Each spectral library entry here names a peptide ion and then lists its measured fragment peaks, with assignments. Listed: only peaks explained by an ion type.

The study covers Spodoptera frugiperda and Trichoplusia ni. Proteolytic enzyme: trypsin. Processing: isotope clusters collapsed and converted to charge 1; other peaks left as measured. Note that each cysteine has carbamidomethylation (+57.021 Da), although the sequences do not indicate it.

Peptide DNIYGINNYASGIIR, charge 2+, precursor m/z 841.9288
1) 136.075 = 3 imm Y
2) 175.119 = 13 y1
3) 200.139 = 19 int NI-CO
4) 202.083 = 4 a2
5) 213.051 = 4 b2-NH3
6) 228.134 = 4 int NI
7) 230.078 = 67 b2
8) 315.167 = 5 a3
9) 334.177 = 4 int IYG
10) 343.162 = 19 b3
11) 545.341 = 13 y5
12) 546.222 = 4 b5-NH3
13) 616.381 = 17 y6
14) 779.443 = 18 y7
15) 893.484 = 15 y8
16) 1007.526 = 76 y9
17) 1120.608 = 7 y10
18) 1160.599 = 5 y11-NH3
19) 1177.637 = 100 y11
20) 1340.704 = 78 y12
Estimated confidence: 99%

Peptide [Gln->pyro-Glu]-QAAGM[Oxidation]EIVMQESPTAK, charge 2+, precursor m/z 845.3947
1) 147.113 = 7 y1
2) 205.063 = 9 int GM[Oxidation]
3) 218.149 = 6 y2
4) 226.118 = 7 a3
5) 254.115 = 8 b3
6) 277.086 = 10 int M[Oxidation]E
7) 311.135 = 75 b4
8) 319.198 = 8 y3
9) 334.108 = 12 int GM[Oxidation]E
10) 398.246 = 8 y4-H2O
11) 405.144 = 30 int AGM[Oxidation]E
12) 416.251 = 61 y4
13) 458.171 = 70 b5
14) 485.278 = 8 y5-H2O
15) 503.284 = 36 y5
16) 523.216 = 9 b6-CH4SO
17) 559.219 = 8 a6
18) 587.213 = 87 b6
19) 632.330 = 10 y6
20) 700.295 = 11 b7
21) 743.365 = 11 y7-NH3
22) 760.387 = 21 y7
23) 891.425 = 92 y8
24) 990.492 = 100 y9
25) 1103.579 = 37 y10
26) 1232.623 = 23 y11
Estimated confidence: 99%

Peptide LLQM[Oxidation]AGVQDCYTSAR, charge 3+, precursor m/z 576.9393
1) 133.043 = 12 imm C(cam)
2) 136.076 = 24 imm Y
3) 175.119 = 11 y1
4) 199.180 = 12 a2
5) 219.079 = 3 int M[Oxidation]A
6) 227.176 = 6 b2
7) 228.134 = 4 int VQ
8) 244.092 = 11 int QD
9) 246.156 = 5 y2
10) 276.065 = 4 int DC
11) 276.101 = 7 int QM[Oxidation]
12) 333.188 = 27 y3
13) 355.234 = 11 b3
14) 375.169 = 4 int M[Oxidation]AGV
15) 389.184 = 4 int LQM[Oxidation]
16) 434.236 = 83 y4
17) 460.226 = 3 int LQM[Oxidation]A
18) 502.269 = 15 b4
19) 566.329 = 5 b6-CH4SO
20) 573.306 = 11 b5
21) 579.286 = 5 y5-H2O
22) 597.300 = 83 y5
23) 602.335 = 5 a6
24) 613.301 = 4 b6-NH3
25) 630.328 = 42 b6
26) 665.396 = 5 b7-CH4SO
27) 701.404 = 7 a7
28) 712.374 = 4 b7-NH3
29) 729.399 = 24 b7
30) 739.316 = 5 y6-H2O
31) 757.331 = 56 y6
32) 854.343 = 9 y7-H2O
33) 872.358 = 100 y7
34) 972.481 = 5 b9
35) 982.402 = 18 y8-H2O
36) 983.393 = 24 y8-NH3
37) 1000.418 = 27 y8
Estimated confidence: 99%

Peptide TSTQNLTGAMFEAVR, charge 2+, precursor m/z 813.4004
1) 120.081 = 5 imm F
2) 175.119 = 20 y1
3) 345.228 = 7 y3
4) 823.429 = 7 y7
5) 880.437 = 57 y8
6) 981.481 = 100 y9
7) 1094.568 = 43 y10
8) 1208.612 = 26 y11
Estimated confidence: 99%

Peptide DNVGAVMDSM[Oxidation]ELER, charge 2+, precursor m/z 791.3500
1) 175.119 = 20 y1
2) 202.083 = 9 a2
3) 212.067 = 10 b2-H2O
4) 213.050 = 9 b2-NH3
5) 228.135 = 9 int VGA
6) 230.077 = 89 b2
7) 304.161 = 5 y2
8) 329.145 = 15 b3
9) 369.140 = 14 b4-NH3
10) 386.167 = 17 b4
11) 417.246 = 7 y3
12) 429.211 = 7 a5
13) 440.177 = 22 b5-NH3
14) 457.205 = 20 b5
15) 539.247 = 8 b6-NH3
16) 716.362 = 26 y6-CH4SO
17) 780.356 = 22 y6
18) 831.384 = 27 y7-CH4SO
19) 895.385 = 39 y7
20) 962.426 = 91 y8-CH4SO
21) 1008.418 = 5 y8-H2O
22) 1026.425 = 88 y8
23) 1061.494 = 58 y9-CH4SO
24) 1125.494 = 44 y9
25) 1132.533 = 14 y10-CH4SO
26) 1189.552 = 100 y11-CH4SO
27) 1196.533 = 19 y10
28) 1235.545 = 10 y11-H2O
29) 1253.551 = 74 y11
Estimated confidence: 99%